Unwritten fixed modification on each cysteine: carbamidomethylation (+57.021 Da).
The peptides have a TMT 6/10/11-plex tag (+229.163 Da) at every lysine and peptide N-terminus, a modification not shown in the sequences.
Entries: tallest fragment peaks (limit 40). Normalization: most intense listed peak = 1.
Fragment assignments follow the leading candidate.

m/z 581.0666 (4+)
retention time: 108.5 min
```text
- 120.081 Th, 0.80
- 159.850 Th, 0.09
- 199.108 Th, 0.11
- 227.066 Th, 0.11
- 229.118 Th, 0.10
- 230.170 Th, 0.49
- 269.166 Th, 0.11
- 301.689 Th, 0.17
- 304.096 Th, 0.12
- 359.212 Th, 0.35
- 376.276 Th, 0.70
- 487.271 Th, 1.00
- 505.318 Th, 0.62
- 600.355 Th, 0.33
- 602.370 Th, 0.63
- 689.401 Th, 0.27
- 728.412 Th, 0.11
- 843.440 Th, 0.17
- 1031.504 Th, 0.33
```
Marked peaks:
120.081 → Imm-F
229.118 → internal ID
230.170 → tag ion
301.689 → y3++
304.096 → internal DMG
359.212 → b1
376.276 → y1
487.271 → b2
505.318 → y2
600.355 → b3
602.370 → y3
689.401 → y4
728.412 → b4
843.440 → b5
1031.504 → b7
Proposed peptides:
  EQLQDMGLIDLFSPEK, probability 0.99
Mods: only the fixed ones | Chemical formula: C98[13C]8H171N21[15N]2O32S | Monoisotopic mass: 2320.2390 Da | Mass error: -0.7 ppm | Matched intensity: 94% | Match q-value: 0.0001 | Protein match: Antithrombin-III (Serpinc1, P32261) | Neutral mass: 2320.237 Da | Order taken from the database: M6-G7, L8-F12

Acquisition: Taxon: Mus musculus. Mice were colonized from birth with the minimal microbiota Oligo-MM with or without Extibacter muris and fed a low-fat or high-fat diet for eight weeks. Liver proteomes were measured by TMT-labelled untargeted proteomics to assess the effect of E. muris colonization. Recorded for this sample: material: liver. The enzyme used for digestion was trypsin. These spectra were measured on Q Exactive HF.